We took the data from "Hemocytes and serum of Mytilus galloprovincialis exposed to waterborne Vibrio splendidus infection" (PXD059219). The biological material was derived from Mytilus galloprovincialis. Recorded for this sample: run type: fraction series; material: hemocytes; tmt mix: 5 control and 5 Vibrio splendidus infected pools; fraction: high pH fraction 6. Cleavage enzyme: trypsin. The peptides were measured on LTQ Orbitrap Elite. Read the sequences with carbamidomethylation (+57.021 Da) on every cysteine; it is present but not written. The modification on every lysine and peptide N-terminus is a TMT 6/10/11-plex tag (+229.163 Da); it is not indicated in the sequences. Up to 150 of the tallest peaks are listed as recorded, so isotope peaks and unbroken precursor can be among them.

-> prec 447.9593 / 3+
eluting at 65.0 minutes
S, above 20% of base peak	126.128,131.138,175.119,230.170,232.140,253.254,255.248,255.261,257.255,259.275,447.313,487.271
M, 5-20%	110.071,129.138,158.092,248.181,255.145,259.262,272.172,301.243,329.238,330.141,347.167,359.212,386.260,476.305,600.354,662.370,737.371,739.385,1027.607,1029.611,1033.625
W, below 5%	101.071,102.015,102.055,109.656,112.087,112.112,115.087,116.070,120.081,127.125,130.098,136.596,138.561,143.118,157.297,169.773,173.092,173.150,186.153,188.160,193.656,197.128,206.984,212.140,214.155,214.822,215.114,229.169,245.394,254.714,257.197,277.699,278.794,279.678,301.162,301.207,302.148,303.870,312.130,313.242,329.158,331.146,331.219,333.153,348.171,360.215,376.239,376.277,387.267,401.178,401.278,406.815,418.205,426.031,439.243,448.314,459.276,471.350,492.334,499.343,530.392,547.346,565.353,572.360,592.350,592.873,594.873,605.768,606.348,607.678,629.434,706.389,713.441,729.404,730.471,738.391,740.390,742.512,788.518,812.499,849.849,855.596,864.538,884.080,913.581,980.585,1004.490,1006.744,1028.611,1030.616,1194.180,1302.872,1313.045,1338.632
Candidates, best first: {"EQILKPR": "90%"}
Elemental formula: C55[13C]8H110N14[15N]2O15
Precursor error: +1.1 ppm
Intensity explained: 28%
Cleavages seen: 6 of 6
Source protein: Matrix metalloproteinase-17 (Membrane-inserted) (MGAL_10B044527, A0A8B6CG54)
Protein positions: 132-138
Taxon: Mytilus galloprovincialis
Precursor neutral mass: 1340.856 Da
Fragment assignments: 101.071 Imm-Q | 102.055 Imm-E | 112.087 Imm-R-NH3 | 126.128 reporter | 127.125 reporter | 129.138 reporter | 131.138 reporter | 158.092 y1-NH3 | 175.119 y1 | 230.170 cleaved tag | 255.145 y2-NH3 | 272.172 y2 | 331.219 a1 | 359.212 b1 | 360.215 b1 isotope | 459.276 a2 | 487.271 b2 | 492.334 y6 2+ | 572.360 a3 | 600.354 b3 | 629.434 y3 | 713.441 b4 | 742.512 y4 | 855.596 y5